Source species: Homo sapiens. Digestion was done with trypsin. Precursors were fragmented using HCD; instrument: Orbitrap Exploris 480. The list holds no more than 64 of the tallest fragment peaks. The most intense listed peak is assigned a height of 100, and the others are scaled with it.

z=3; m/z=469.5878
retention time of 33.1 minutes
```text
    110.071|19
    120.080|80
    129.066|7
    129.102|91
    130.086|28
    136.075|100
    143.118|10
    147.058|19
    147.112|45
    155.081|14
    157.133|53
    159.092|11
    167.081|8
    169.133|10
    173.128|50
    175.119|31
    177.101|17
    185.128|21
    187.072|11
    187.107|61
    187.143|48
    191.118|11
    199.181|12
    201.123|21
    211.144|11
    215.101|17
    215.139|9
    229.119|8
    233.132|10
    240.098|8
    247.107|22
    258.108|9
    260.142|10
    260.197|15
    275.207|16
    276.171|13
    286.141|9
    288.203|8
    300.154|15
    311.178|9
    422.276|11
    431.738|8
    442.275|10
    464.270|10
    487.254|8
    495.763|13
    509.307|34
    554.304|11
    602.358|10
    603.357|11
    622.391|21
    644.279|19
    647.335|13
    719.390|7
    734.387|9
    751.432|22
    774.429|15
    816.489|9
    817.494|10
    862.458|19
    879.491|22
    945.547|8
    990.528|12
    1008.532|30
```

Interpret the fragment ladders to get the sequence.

From precursor m/z 469.5878 and charge 3+, the neutral mass comes to 1405.742 Da.

y ladder, starting at 19.018 for water plus a proton, read from the C-terminus:
y1 147.112: +128.094 = K
y2 275.207: +128.095 = K
y3 422.276: +147.069 = F
y4 509.307: +87.031 = S
y5 622.391: +113.084 = L/I
y6 751.432: +129.041 = E
y7 879.491: +128.059 = Q
y8 1008.532: +129.041 = E
From the end of the y ladder to the whole peptide (MH+): 398.22 = a gap, not read here

The b-ion series, read from the N-terminus, with a start of 1.007 (one proton):
b2 185.128: +184.121 = a gap consistent with A + L/I
b3 300.154: +115.026 = D

From b 300.154, y 1008.532 and the neutral mass: 99.07 = V

Result: <184.121>DVEQELSFKK, incomplete where a mass is shown. Read L as L or I.

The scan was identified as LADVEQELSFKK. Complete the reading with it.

The gap of 184.121 is LA, calculated 184.121.
Peptide mass: 1405.745 Da (calculated).

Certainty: secure
Fragment annotation:
y1: 147.112
y2: 275.207
y3: 422.276
y4: 509.307
y5: 622.391
y6: 751.432
y7: 879.491
y8: 1008.532
y9^2: 554.304
y11^2: 647.335
b2: 185.128
b3: 300.154
y1-H2O: 129.102
y1-NH3: 130.086
y7-NH3: 862.458
y7-NH3^2: 431.738
y8-H2O: 990.528
y8-H2O^2: 495.763
a2: 157.133
internal ADV: 286.141
imm(F): 120.080